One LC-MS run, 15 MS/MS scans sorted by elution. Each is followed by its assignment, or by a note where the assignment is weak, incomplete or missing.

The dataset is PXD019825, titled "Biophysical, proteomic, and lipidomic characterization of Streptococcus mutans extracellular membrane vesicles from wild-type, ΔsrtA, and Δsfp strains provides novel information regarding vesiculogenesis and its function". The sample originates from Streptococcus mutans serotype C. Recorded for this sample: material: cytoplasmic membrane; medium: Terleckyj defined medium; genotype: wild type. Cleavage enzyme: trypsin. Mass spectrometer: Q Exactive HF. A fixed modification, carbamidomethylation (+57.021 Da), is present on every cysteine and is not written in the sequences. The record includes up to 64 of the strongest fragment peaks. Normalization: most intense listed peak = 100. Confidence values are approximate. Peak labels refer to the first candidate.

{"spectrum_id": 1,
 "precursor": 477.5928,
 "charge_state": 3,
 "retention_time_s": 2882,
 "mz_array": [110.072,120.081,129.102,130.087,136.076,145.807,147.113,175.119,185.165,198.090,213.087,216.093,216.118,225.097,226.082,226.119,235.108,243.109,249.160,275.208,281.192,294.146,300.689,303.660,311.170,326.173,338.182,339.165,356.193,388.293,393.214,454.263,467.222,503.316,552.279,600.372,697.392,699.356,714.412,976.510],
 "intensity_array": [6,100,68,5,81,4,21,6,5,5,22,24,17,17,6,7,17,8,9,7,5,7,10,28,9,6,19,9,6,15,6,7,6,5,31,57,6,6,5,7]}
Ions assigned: y1 = 147.113, y2 = 275.208, y3 = 388.293, y4 = 503.316, y5 = 600.372, y5 2+ = 300.689, y6 = 714.412, y8 = 976.510, b2 = 243.109, b3 = 356.193, y1-H2O = 129.102, y1-NH3 = 130.087, y6-NH3 = 697.392, b2-H2O = 225.097, b2-NH3 = 226.082, b3-H2O = 338.182, b3-NH3 = 339.165, b5-H2O = 552.279, int PD = 213.087, int PDL = 326.173, int PDLK = 454.263, imm. F = 120.081
Candidate sequences:
* QNIVDFNPDLKK [0.99]
PTMs: none
Elemental formula: C64H103N17O20
Bonds covered: 9 of 11
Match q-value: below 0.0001

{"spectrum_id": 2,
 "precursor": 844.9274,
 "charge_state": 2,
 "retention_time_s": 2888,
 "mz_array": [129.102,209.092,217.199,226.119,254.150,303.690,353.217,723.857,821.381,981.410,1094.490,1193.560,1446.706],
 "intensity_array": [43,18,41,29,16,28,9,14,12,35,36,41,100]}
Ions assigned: y7 = 821.381, y8 = 981.410, y9 = 1094.490, y10 = 1193.560, y13 = 1446.706, y13 2+ = 723.857, b2-NH3 = 226.119, int PGV = 254.150, int PGVV = 353.217
Candidate sequences:
* NKPGVVLCGSMEELR [0.90]
PTMs: only the fixed ones
Elemental formula: C70H121N21O23S2
Bonds covered: 5 of 14
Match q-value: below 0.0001

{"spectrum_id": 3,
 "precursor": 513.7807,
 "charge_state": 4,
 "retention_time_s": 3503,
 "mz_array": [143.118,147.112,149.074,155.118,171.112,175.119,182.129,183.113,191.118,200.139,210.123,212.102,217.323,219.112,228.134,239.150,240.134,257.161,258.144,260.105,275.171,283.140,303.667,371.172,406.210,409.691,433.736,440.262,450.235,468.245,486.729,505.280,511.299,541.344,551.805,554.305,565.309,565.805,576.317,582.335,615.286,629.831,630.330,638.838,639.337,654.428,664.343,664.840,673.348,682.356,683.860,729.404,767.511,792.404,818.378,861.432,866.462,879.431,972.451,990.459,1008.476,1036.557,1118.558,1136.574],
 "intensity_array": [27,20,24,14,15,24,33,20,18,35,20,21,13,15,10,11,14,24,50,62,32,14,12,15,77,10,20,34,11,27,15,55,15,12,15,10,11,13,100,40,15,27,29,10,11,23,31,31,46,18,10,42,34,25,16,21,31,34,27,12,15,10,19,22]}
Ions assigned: y1 = 147.112, y2 = 275.171, y3 = 406.210, y4 = 505.280, y5 = 576.317, b2 = 228.134, b10 2+ = 638.838, b11 2+ = 682.356, y2-H2O = 257.161, y2-NH3 = 258.144, b2-H2O = 210.123, b4-NH3 = 468.245, b9-NH3 2+ = 565.805, b10-H2O 2+ = 629.831, b10-NH3 2+ = 630.330, b11-H2O 2+ = 673.348, a2 = 200.139, int PVRFYE = 792.404, b10 2+ M+1 = 639.337
Candidate sequences:
* QVKEPVRFYESIAVMQK [0.99]
PTMs: none
Elemental formula: C93H150N24O26S
Bonds covered: 8 of 16
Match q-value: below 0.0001

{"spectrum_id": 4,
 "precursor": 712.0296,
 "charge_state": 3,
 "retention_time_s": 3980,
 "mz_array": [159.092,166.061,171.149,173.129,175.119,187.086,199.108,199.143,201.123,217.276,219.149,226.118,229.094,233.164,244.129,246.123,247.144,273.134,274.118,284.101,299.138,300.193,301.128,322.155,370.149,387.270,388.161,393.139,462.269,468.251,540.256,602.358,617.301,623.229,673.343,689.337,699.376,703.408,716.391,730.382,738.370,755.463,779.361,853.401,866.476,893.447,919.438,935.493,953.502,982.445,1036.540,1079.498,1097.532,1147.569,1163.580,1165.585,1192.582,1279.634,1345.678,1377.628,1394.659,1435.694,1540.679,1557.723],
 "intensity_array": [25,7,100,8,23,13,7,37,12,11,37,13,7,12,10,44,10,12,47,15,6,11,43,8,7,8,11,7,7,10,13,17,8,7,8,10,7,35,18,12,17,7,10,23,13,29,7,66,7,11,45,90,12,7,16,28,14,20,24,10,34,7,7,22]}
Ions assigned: y8 = 935.493, y8 2+ = 468.251, b11 2+ = 730.382, y3-NH3 = 244.129, b5-NH3 = 673.343, imm. W = 159.092
Candidate sequences:
* ERLQYQFHPFIWEVGGK [0.60]
* something unlisted [0.40]

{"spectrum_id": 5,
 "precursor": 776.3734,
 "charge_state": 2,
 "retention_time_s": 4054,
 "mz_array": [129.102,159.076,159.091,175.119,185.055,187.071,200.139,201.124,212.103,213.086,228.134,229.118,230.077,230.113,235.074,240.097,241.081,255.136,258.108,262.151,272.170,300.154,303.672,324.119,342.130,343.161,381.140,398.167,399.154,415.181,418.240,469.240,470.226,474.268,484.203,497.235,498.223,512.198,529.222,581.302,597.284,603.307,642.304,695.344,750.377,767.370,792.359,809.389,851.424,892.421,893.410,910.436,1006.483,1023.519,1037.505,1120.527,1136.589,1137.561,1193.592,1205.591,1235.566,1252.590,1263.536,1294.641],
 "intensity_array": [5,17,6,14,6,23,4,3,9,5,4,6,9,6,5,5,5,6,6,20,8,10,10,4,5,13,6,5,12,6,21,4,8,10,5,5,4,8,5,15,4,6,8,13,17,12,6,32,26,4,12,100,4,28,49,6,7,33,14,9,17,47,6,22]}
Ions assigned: y1 = 175.119, y2 = 262.151, y4 = 418.240, y5 = 581.302, y6 = 695.344, y7 = 809.389, y8 = 910.436, y9 = 1023.519, y10 = 1137.561, y11 = 1252.590, b2 = 187.071, b3 = 300.154, b4 = 415.181, b5 = 529.222, b6 = 642.304, y7-NH3 = 792.359, y8-H2O = 892.421, y8-NH3 = 893.410, y9-NH3 = 1006.483, y10-NH3 = 1120.527, y11-NH3 = 1235.566, b5-NH3 = 512.198, a2 = 159.076, parent-H2O 2+ = 767.370, int NL-CO = 200.139, int ID-CO = 201.124, int NL = 228.134, int ID = 229.118, int DN = 230.077, int IDN = 343.161
Candidate sequences:
* DAIDNLTNNYGVSR [0.99]
PTMs: none
Elemental formula: C64H102N20O25
Bonds covered: 11 of 13
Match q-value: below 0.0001
Looks chimeric with: QETGVWTFETTPR, charge 2, m/z 776.37; its peaks: b2 = 258.108, y2 = 272.170, y4 = 474.268, y5 = 603.307, y6 = 750.377, y7 = 851.424, y8 = 1037.505, y10 = 1193.592, y11 = 1294.641

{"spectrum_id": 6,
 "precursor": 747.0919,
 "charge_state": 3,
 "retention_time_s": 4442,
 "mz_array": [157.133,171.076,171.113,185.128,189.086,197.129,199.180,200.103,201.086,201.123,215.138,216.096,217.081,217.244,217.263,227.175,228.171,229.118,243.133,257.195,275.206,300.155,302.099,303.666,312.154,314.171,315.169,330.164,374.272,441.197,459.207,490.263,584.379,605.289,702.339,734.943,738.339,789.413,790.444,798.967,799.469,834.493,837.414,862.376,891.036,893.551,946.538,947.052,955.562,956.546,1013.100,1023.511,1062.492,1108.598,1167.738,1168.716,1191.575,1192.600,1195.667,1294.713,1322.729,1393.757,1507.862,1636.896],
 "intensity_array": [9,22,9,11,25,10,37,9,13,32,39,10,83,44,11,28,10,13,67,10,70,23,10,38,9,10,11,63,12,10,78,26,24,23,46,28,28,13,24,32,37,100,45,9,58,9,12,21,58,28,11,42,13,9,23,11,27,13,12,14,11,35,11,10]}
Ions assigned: y2 = 275.206, y3 = 374.272, y10 = 1167.738, y10 2+ = 584.379, y13 2+ = 734.943, y14 2+ = 798.967, y15 2+ = 834.493, y16 2+ = 891.036, y17 2+ = 955.562, b2 = 217.081, b3 = 330.164, b4 = 459.207, y2-H2O = 257.195, y17-H2O 2+ = 946.538, y17-NH3 2+ = 947.052, b3-H2O = 312.154, b4-H2O = 441.197, a2 = 189.086, int IA-CO = 157.133, int IA = 185.128, int IT-H2O = 197.129, int AQ = 200.103, int DI-CO = 201.123, int IT = 215.138, int QS = 216.096, int VK = 228.171, int DI = 229.118, int IE = 243.133, int EIA = 314.171, y14 2+ M+1 = 799.469
Candidate sequences:
* TDIEIAQSVDLRPITNVVKK [0.90]
PTMs: none
Elemental formula: C98H171N27O32
Bonds covered: 9 of 19
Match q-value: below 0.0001

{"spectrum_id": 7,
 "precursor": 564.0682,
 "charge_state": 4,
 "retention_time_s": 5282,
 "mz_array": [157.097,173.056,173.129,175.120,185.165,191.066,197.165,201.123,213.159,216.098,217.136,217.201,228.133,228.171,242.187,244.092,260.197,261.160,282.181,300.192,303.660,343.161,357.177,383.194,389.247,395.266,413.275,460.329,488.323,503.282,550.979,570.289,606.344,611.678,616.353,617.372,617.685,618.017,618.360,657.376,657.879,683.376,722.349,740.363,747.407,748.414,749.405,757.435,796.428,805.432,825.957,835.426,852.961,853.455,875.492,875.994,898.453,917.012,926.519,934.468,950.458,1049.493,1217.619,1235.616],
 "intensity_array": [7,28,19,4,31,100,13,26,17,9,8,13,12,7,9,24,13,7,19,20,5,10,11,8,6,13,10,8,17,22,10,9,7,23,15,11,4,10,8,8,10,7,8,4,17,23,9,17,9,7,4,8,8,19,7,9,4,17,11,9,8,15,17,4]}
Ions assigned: y2 = 191.066, b2 = 242.187, b4 = 488.323, b12 2+ = 657.376, b14 2+ = 757.435, b15 2+ = 825.957, b15 3+ = 550.979, b16 2+ = 875.492, b17 3+ = 617.685, y2-H2O = 173.056, b17-H2O 2+ = 917.012, a4 = 460.329, int PAVD = 383.194, int VTLV = 413.275, b12 2+ M+1 = 657.879, b16 2+ M+1 = 875.994
Candidate sequences:
* KIFVKPAVDLSDISHVTLVGD [0.90]
PTMs: none
Elemental formula: C103H169N25O31
Bonds covered: 8 of 20
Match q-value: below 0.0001

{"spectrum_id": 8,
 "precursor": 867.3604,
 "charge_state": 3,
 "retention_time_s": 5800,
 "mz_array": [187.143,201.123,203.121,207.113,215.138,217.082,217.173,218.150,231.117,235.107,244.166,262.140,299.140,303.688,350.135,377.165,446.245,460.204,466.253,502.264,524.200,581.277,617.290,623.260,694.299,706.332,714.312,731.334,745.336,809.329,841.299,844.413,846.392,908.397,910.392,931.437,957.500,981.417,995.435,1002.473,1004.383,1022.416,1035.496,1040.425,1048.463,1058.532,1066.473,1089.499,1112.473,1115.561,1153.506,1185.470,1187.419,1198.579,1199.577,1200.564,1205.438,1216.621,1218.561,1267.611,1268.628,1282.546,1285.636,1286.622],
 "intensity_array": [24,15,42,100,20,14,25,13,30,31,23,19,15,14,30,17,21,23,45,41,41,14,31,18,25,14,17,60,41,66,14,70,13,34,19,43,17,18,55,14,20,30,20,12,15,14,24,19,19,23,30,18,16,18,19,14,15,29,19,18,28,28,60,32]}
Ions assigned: y2 = 262.140, y3 = 377.165, y4 = 524.200, y5 = 623.260, y6 = 694.299, y7 = 809.329, y8 = 908.397, y9 = 995.435, y10 = 1066.473, y11 = 1153.506, y12 = 1282.546, b2 = 235.107, b3 = 350.135, b8 = 841.299, b11 = 1205.438, y4-CH4SO = 460.204, y7-CH4SO = 745.336, y9-CH4SO = 931.437, y10-CH4SO = 1002.473, y10-H2O = 1048.463, y11-CH4SO = 1089.499, b11-H2O = 1187.419, a2 = 207.113
Candidate sequences:
* SFDTGDSMYNSLESASVDAVM[+15.9949]DDK [0.99]
PTMs: oxidation on M21
Elemental formula: C106H162N26O46S2
Bonds covered: 15 of 23
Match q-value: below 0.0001

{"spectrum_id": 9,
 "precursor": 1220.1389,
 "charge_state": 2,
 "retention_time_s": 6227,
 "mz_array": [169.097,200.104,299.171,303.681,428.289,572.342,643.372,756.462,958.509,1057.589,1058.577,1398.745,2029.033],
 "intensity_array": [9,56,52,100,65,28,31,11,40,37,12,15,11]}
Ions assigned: y4 = 428.289, y6 = 572.342, y7 = 643.372, y8 = 756.462, y10 = 958.509, y11 = 1057.589, y14 = 1398.745, b2 = 200.104, b3 = 299.171, int PA = 169.097
Candidate sequences:
* AQVIGETDNLNQVVSDIAGSPAIK [0.90]
PTMs: none
Elemental formula: C104H175N29O38
Bonds covered: 9 of 23
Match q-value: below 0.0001

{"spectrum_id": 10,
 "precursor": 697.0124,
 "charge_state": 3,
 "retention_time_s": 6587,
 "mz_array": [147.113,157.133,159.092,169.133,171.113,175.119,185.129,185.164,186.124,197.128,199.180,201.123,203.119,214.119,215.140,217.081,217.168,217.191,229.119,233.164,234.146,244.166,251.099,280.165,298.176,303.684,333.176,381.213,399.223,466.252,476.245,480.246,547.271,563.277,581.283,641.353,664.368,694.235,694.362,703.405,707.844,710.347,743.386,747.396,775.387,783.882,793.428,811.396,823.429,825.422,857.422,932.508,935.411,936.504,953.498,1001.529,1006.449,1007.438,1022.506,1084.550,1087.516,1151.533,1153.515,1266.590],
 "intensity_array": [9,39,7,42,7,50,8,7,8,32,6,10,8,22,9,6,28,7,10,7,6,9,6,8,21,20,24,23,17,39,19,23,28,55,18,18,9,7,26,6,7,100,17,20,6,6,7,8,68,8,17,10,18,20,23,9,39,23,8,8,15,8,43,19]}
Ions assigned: y1 = 175.119, y4 = 476.245, y5 = 563.277, y6 = 710.347, y7 = 823.429, y8 = 936.504, b8 = 935.411, b9 = 1006.449, b10 = 1153.515, b11 = 1266.590
Candidate sequences:
* KLDFDSNDAFIIFSSVDR [0.90]
PTMs: none
Elemental formula: C94H141N23O31
Bonds covered: 8 of 17
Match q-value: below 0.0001

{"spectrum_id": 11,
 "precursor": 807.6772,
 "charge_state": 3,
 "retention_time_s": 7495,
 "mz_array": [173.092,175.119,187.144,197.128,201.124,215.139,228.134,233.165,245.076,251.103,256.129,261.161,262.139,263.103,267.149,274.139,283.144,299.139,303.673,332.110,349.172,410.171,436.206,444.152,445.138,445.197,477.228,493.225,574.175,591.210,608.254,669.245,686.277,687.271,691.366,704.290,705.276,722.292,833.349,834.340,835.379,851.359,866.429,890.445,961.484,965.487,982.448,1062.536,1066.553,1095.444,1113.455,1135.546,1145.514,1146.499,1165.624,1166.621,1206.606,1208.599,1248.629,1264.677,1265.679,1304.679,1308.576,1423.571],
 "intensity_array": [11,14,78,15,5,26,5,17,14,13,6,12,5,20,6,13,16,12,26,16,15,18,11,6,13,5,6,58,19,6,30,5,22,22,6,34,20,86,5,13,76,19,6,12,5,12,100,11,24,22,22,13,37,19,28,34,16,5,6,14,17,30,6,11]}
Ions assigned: y2 = 262.139, y3 = 349.172, y4 = 436.206, y5 = 493.225, y6 = 608.254, y7 = 722.292, y8 = 835.379, y9 = 982.448, y10 = 1145.514, y11 = 1308.576, b5 = 591.210, b6 = 704.290, b7 = 851.359, b9 = 1113.455, y7-NH3 = 705.276, b4-H2O = 444.152, b4-NH3 = 445.138, b5-NH3 = 574.175, b6-H2O = 686.277, b6-NH3 = 687.271, b7-H2O = 833.349, b7-NH3 = 834.340, b9-H2O = 1095.444, int IN = 228.134, int LF-CO = 233.165, int DE = 245.076, int LF = 261.161, int FD = 263.103, int SDE = 332.110, int FFD = 410.171
Candidate sequences:
* QMSDELFFDYYFINDGSSDK [0.99]
PTMs: none
Elemental formula: C109H149N23O38S
Bonds covered: 13 of 19
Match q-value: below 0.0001

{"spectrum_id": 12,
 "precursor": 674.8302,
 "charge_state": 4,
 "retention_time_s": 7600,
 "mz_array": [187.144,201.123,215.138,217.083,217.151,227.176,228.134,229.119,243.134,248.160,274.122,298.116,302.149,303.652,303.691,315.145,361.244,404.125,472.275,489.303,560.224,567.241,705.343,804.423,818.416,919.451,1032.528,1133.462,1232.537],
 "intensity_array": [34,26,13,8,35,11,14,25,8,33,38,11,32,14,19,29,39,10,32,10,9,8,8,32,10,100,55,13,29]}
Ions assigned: y2 = 248.160, y3 = 361.244, y4 = 489.303, y6 = 804.423, y7 = 919.451, y8 = 1032.528, b2 = 274.122, b9 2+ = 567.241, b10 = 1232.537, y4-NH3 = 472.275, int TI-CO = 187.144, int EV-CO = 201.123, int TI = 215.138, int IL = 227.176, int EV = 229.119, int WQ = 315.145, int CQD = 404.125
Candidate sequences:
* LCQDEETKEVFATILDEWQLTK [0.90]
PTMs: only the fixed ones
Elemental formula: C119H186N28O41S
Bonds covered: 9 of 21
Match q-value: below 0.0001

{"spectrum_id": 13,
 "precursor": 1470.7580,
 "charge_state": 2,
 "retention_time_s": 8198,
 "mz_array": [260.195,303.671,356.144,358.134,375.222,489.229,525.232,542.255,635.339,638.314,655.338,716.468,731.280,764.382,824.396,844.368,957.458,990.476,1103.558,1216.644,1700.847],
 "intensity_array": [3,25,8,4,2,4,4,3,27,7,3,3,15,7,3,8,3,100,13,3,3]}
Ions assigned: y2 = 260.195, y3 = 375.222, y5 = 635.339, y6 = 764.382, y8 = 990.476, y9 = 1103.558, y10 = 1216.644, b4 = 358.134, b6 = 542.255, b7 = 655.338, b6-NH3 = 525.232, b7-NH3 = 638.314, b8-NH3 = 824.396, int PEE = 356.144, int PYDI = 489.229, int PEEPYD = 731.280
Candidate sequences:
* NAGDIALWSGIAAGADQIIIPEEPYDIK [0.90]
PTMs: none
Elemental formula: C133H206N32O43
Bonds covered: 10 of 27
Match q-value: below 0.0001

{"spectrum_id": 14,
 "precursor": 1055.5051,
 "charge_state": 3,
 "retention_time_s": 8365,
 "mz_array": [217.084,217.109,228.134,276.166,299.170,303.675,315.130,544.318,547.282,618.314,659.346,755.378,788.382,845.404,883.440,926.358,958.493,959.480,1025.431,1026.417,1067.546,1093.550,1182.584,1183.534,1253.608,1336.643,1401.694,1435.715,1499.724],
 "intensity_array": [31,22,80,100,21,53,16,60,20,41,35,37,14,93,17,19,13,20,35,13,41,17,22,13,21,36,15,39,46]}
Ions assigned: y2 = 276.166, y5 = 547.282, y6 = 618.314, y7 = 755.378, y8 = 883.440, y10 = 1067.546, y11 = 1182.584, y12 = 1253.608, y14 = 1499.724, b2 = 228.134, b3 = 299.170, int QAD = 315.130
Candidate sequences:
* VQADYTGMLGTVMNALVM[+15.9949]ADALQHAGVDTR [0.85]
* something unlisted [0.15]
PTMs: oxidation on M18
Elemental formula: C133H218N38O45S3
Bonds covered: 11 of 29
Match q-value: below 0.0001

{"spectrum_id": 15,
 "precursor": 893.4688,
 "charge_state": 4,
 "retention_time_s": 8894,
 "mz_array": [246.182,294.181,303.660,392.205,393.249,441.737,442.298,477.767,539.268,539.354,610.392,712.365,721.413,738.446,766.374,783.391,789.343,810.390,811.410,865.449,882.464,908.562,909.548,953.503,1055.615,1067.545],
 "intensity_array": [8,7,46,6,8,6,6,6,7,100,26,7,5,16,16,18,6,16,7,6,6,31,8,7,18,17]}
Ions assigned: y2 = 246.182, y4 = 442.298, y5 = 539.354, y6 = 610.392, y7 = 738.446, y9 = 908.562, y10 = 1055.615, b7 = 712.365, b8 = 783.391, b9 = 882.464, b10 = 953.503, y7-NH3 = 721.413, b8-NH3 = 766.374, b9-NH3 = 865.449, int PPV = 294.181, int PPVV = 393.249
Candidate sequences:
* QLGVDAQAVALGNPNEETAFVLDYFGIQAPPVVK [0.90]
PTMs: none
Elemental formula: C163H252N40O50
Bonds covered: 11 of 33
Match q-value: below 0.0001